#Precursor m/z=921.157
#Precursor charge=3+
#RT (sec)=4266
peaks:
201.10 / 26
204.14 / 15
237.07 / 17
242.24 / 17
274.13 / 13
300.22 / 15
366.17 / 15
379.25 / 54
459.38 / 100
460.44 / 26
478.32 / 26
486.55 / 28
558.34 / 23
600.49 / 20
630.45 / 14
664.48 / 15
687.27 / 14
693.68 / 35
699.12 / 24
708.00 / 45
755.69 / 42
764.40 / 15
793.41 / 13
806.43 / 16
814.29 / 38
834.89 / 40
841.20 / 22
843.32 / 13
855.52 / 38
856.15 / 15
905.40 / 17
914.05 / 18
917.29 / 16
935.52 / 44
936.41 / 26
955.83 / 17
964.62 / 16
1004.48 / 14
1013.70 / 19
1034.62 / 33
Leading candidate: LQHVSTAPHLDQSIVTVTFEVPGSAK
Chance of being right: 0.99
Other possibilities: n/a
Modified residues: none; Intensity explained: 69%; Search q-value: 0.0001; From protein: Zinc-regulated GTPase metalloprotein activator 1 (Zng1, Q8VEH6); Location: 258-283; Protein's organism: Mus musculus; Residues whose order the peaks leave open: L1-Q2, S5-H9, L10-D11, T18-E20, P22-K26
Peaks accounted for: 459.38 is y5, 558.34 is y6, 935.52 is y9, 1034.62 is y10, 841.20 is y24(3+), 242.24 is b2, 379.25 is b3, 478.32 is b4, 486.55 is b9(2+), 600.49 is b11(2+), 664.48 is b12(2+), 708.00 is b13(2+), 764.40 is b14(2+), 814.29 is b15(2+), 914.05 is b17(2+), 201.10 is y2-NH3, 699.12 is b13-H2O(2+), 755.69 is b14-H2O(2+), 855.52 is b16-H2O(2+), 964.62 is y18(2+) or b18(2+), 460.44 is y5 M+1, 936.41 is y9 M+1

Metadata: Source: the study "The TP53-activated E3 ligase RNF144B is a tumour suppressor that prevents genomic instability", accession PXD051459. The sample analysed here came from Mus musculus. The sample: material: oncogene-expressing (E1A, HRas G12V) mouse embryonic fibroblasts; genotype: control shRNA (Renilla); medium: DMEM with 10% FBS. The proteins were cleaved with trypsin. Fragmentation was carried out by HCD, with Orbitrap Eclipse as the instrument. Fragment m/z values are accurate only to about 0.5.